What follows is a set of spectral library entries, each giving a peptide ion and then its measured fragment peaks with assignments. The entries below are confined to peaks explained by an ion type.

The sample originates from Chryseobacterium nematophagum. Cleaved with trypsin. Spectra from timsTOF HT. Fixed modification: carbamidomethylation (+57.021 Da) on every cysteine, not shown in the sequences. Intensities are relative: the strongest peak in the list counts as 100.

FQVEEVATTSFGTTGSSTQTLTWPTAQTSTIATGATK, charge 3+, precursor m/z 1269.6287
> 376.217  8 "y4"
> 477.270  13 "y5"
> 548.302  32 "y6"
> 732.358  28 "b6"
> 803.392  27 "b7"
> 849.471  11 "y9"
> 904.444  25 "b8"
> 950.515  13 "y10"
> 987.469  12 "b9-H2O"
> 1005.487  9 "b9"
> 1078.576  8 "y11"
> 1092.513  7 "b10"
> 1296.622  8 "b12"
> 1347.711  100 "y14"
> 1533.789  63 "y15"
> 1538.243  7 "y31^2+"
> 1634.858  9 "y16"
> 1747.926  19 "y17"
> 2059.939  8 "b20"
> 2156.020  15 "b21-NH3"
> 2173.022  9 "b21"
> 2257.074  22 "b22-NH3"
> 2274.082  43 "b22"
> 2309.191  14 "y23"
> 2410.212  16 "y24"
> 2442.138  80 "b23-H2O"
> 2460.143  16 "b23"
> 2715.382  6 "y27"
> 2802.376  13 "y28"
> 3004.482  10 "y30"
> 3313.564  11 "b32-NH3"
> 3806.862  36 "parent"
How sure: 99%